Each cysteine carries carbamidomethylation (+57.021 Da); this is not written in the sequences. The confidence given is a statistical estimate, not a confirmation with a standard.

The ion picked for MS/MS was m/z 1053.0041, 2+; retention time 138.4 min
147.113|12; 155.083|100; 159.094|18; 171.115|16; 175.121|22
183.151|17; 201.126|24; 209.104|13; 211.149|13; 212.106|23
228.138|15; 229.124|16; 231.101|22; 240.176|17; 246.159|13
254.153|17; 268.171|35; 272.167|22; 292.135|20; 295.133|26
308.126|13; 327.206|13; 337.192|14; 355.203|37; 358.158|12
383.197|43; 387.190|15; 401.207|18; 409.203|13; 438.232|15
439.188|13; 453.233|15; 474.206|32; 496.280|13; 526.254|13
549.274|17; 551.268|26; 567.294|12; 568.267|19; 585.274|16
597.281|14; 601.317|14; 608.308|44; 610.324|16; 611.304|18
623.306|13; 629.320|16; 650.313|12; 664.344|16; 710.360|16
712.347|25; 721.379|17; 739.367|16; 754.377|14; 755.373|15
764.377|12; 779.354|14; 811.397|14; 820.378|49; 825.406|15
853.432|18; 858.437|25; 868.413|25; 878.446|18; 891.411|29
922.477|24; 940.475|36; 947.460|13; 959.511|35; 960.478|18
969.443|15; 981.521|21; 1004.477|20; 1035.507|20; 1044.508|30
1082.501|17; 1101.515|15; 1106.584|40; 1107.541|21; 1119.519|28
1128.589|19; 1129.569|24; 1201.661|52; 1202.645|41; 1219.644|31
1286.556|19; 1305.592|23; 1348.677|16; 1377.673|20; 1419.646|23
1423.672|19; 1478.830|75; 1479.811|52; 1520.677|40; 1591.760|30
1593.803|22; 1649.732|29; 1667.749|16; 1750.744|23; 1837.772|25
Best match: GPLSTETNWDIAHMISGFE 0.99
Monoisotopic mass: 2103.9572 Da; Explained intensity: 31%; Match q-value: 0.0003; Precursor neutral mass: 2103.994 Da; Cleavage: one end was not made by the enzyme; Order taken from the database: G1-P2, H13-I15, S16-G17, F18-E19
What each peak is: 295.133 (y2) | 439.188 (y4) | 820.378 (y7) | 891.411 (y8) | 1004.477 (y9) | 1119.519 (y10) | 1305.592 (y11) | 1419.646 (y12) | 1520.677 (y13) | 1649.732 (y14) | 1750.744 (y15) | 1837.772 (y16) | 155.083 (b2) | 268.171 (b3) | 355.203 (b4) | 1101.515 (y10-18) | 551.268 (y10-18(2+)) | 337.192 (b4-18) | 438.232 (b5-18) | 969.443 (b9-17) | 825.406 (b15-17(2+)) | 868.413 (b16-18(2+)) | 240.176 (a3) | 327.206 (a4) | 453.233 (int(IAHM)) | 629.320 (int(PLSTET)) | 159.094 (imm. W)

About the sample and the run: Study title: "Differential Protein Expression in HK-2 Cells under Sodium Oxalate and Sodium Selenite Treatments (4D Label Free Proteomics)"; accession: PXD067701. Biological source: Homo sapiens. Recorded for this sample: strain: HK-2; material: cells; treatment: sodium oxalate. The peptides result from digestion with trypsin. Instrument = Q Exactive; fragmentation = HCD.